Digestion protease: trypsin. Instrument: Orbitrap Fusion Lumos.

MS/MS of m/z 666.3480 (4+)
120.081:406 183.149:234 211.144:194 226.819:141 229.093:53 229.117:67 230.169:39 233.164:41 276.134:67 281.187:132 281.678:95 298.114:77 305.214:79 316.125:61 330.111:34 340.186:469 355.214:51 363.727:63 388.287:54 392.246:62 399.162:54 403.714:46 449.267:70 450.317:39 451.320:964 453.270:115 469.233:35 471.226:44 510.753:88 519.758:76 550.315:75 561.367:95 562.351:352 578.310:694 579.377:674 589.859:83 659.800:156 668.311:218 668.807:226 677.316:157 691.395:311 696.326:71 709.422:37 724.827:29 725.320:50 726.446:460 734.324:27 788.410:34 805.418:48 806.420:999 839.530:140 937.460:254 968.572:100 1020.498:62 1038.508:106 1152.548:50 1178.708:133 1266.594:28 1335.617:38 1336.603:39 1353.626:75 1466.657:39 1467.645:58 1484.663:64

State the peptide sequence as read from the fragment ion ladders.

The precursor at m/z 666.3480, charge 4+, has a neutral mass of 2661.363 Da.

Beginning at water plus a proton (19.018), read the y ions from the C-terminus:
y1 451.320: +432.302 = K(+304.21)
y2 579.377: +128.057 = Q
y3 726.446: +147.069 = F
y4 839.530: +113.084 = L/I
y5 968.572: +129.042 = E
y7 1178.708: +210.136 = possibly L/I + P (order not shown)
Beyond the last y ion, up to the whole peptide (MH+): 1483.66 = residues left unassigned

b ladder as read from the N-terminus, with a proton (1.007) as the base:
b1 392.246: +391.239 = S with the terminal +304.21
b2 449.267: +57.021 = G
b3 578.310: +129.043 = E
b4 691.395: +113.085 = L/I
b5 806.420: +115.025 = D
b6 937.460: +131.040 = M
b7 1038.508: +101.048 = T
b8 1152.548: +114.040 = N
b9 1266.594: +114.046 = N
b10 1353.626: +87.032 = S
b11 1484.663: +131.037 = M

That gives [TMTpro]-SGELDMTNNSM(210.136 Da)ELFQK[TMTpro]; these steps do not settle the rest. Each L may be isoleucine.

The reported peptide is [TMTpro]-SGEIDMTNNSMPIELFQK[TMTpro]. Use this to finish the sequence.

PI accounts for the 210.136 gap (calc. 210.137).
Total: 2661.364 Da calculated, 2661.363 Da from the precursor.

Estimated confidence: firm, 99%
Annotation:
451.320	y1
579.377	y2
726.446	y3
363.727	y3++
839.530	y4
968.572	y5
1178.708	y7
589.859	y7++
392.246	b1
449.267	b2
578.310	b3
691.395	b4
806.420	b5
937.460	b6
1038.508	b7
1152.548	b8
1266.594	b9
1353.626	b10
1484.663	b11
561.367	y2-H2O
562.351	y2-NH3
281.678	y2-NH3++
709.422	y3-NH3
355.214	y3-NH3++
788.410	b5-H2O
1020.498	b7-H2O
1335.617	b10-H2O
1336.603	b10-NH3
1466.657	b11-H2O
1467.645	b11-NH3
550.315	a3
183.149	PI-CO internal
211.144	PI internal
229.093	NN internal
229.117	ID internal
276.134	FQ internal
298.114	NNS-H2O internal
316.125	NNS internal
340.186	PIE internal
453.270	PIEL internal
471.226	MPIE internal
120.081	immonium F
305.214	cleaved tag